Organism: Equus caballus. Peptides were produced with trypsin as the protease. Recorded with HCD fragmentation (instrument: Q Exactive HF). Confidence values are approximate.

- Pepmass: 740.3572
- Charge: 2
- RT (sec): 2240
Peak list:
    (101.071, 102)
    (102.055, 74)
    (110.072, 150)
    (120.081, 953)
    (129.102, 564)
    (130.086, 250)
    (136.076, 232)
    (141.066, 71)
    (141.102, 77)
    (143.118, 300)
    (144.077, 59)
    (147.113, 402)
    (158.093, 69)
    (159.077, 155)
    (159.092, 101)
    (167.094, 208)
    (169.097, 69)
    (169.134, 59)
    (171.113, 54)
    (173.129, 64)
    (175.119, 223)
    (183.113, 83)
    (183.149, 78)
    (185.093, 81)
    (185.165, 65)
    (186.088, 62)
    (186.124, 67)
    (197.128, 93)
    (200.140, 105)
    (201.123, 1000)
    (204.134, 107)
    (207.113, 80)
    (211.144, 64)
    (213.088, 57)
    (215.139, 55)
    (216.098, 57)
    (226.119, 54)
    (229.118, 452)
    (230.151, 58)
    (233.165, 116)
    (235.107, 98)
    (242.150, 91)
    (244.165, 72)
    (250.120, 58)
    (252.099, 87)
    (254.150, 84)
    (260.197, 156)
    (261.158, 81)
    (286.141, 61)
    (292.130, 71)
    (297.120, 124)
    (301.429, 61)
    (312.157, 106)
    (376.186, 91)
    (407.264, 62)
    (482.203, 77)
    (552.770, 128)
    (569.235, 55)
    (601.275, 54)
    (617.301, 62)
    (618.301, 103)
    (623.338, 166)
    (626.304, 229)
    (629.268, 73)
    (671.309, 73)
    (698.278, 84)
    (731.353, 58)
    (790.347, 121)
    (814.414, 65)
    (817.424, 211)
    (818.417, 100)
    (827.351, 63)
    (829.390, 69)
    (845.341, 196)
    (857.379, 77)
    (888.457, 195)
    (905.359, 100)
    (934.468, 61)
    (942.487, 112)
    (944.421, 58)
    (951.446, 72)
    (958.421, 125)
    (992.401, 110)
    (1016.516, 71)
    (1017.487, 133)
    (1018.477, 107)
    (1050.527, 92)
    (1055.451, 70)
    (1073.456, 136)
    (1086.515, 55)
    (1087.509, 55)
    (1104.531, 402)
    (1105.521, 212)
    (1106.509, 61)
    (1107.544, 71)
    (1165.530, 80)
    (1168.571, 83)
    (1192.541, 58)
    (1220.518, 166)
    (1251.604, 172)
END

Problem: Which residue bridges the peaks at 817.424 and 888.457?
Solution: The difference is 71.033, which corresponds to alanine (A), residue mass 71.037.

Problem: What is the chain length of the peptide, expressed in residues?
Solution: It has 12 residues.

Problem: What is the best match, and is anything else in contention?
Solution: DLFSEAH(+57.02)SEFLK (strong)

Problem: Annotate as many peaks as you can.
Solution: 102.055 imm E | 110.072 imm H | 120.081 imm F | 129.102 y1-H2O | 130.086 y1-NH3 | 147.113 y1 | 201.123 a2 | 207.113 internal FS-CO | 229.118 b2 | 233.165 internal LF-CO | 235.107 internal FS | 260.197 y2 | 261.158 internal LF | 376.186 b3 | 407.264 y3 | 482.203 internal SEAH(+57.02) | 552.770 y9^2 | 617.301 y10-H2O^2 | 623.338 y5 | 626.304 y10^2 | 731.353 prec-H2O^2 | 817.424 y6 | 829.390 a7 | 857.379 b7 | 888.457 y7 | 944.421 b8 | 1017.487 y8 | 1055.451 b9-H2O | 1073.456 b9 | 1086.515 y9-H2O | 1087.509 y9-NH3 | 1104.531 y9 | 1220.518 b10 | 1251.604 y10

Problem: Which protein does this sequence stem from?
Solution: Protein disulfide-isomerase (PDIA3, A0A9L0SBW6), residues 162 to 173; number of other genes with the same peptide: 1.

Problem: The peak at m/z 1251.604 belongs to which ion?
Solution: m/z 1251.604 is due to y10, that is, the last 10 residues (FSEAHSEFLK), charge 1+.

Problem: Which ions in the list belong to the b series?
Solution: b2, b3, b7, b8, b9 and b10.